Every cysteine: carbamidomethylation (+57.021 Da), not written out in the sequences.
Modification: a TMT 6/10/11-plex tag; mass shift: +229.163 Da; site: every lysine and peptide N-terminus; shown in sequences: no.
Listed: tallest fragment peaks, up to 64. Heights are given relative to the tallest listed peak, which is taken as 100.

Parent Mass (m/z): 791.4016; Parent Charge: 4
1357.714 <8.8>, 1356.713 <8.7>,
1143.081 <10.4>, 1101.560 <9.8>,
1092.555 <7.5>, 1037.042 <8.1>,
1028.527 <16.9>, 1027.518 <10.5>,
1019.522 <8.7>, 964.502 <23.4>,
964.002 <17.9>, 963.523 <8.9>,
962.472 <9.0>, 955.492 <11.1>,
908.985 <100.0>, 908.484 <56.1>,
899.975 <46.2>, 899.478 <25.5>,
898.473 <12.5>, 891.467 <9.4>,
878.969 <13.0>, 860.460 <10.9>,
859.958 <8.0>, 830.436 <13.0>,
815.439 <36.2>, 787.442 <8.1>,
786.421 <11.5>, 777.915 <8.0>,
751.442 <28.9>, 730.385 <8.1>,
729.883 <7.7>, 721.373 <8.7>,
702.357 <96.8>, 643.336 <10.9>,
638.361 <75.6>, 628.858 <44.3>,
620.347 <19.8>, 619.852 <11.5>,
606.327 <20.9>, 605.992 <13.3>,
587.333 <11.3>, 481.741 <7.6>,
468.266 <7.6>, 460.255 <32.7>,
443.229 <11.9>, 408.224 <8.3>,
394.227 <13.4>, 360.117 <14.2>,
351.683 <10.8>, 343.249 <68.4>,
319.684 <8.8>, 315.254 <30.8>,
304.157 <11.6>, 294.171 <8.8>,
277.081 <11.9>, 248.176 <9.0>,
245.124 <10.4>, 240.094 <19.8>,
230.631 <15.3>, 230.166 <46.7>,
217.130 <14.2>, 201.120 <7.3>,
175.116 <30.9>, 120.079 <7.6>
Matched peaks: 120.079: imm. F; 175.116: y1; 201.120: internal LS; 217.130: internal PF-CO; 230.166: cleaved tag; 230.631: y3^2+; 245.124: internal PF; 277.081: internal M(+15.99)E; 304.157: y2; 315.254: a1; 343.249: b1; 360.117: internal PM(+15.99)D; 443.229: y3-NH3; 460.255: y3; 587.333: b3; 605.992: y13^3+; 606.327: y13^3+ M+1; 619.852: y8-H2O^2+; 620.347: y8-NH3^2+; 628.858: y8^2+; 638.361: b4-CH4SO; 702.357: b4; 721.373: y10-NH3^2+; 729.883: y10^2+; 730.385: y10^2+ M+1; 751.442: b5-CH4SO; 777.915: y11-NH3^2+; 786.421: y11^2+; 787.442: a5; 815.439: b5; 859.958: y12^2+; 860.460: y12^2+ M+1; 898.473: b6-CH4SO; 899.478: y13-H2O^2+; 899.975: y13-NH3^2+; 908.484: y13^2+; 908.985: y13^2+ M+1; 962.472: b6; 964.002: y14-NH3^2+; 964.502: y14-NH3^2+ M+1; 1027.518: b7-CH4SO; 1092.555: y16-NH3^2+
Match: IPM(+15.99)DIM(+15.99)EQQPFLSDNKPLDRER
ID confidence: firm, 99%
Also possible: none close
Chemical formula: C131[13C]8H226N34[15N]2O43S2; Bonds covered: 13 of 21; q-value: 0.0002; Protein: Electrogenic sodium bicarbonate cotransporter 1 (Slc4a4, O88343); Order taken from the database: P2-M3, E7-Q9, S13-D14, N15-D19

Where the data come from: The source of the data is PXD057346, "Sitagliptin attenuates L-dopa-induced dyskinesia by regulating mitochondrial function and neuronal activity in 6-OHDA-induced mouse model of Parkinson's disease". The sample was prepared from Mus musculus. The sample: run type: fraction series; material: striatum; mixed conditions: vehicle + L-dopa and sitagliptin + L-dopa; fraction: fraction 03. The digesting enzyme was trypsin. Spectra were acquired by HCD fragmentation; the instrument was Orbitrap Exploris 240.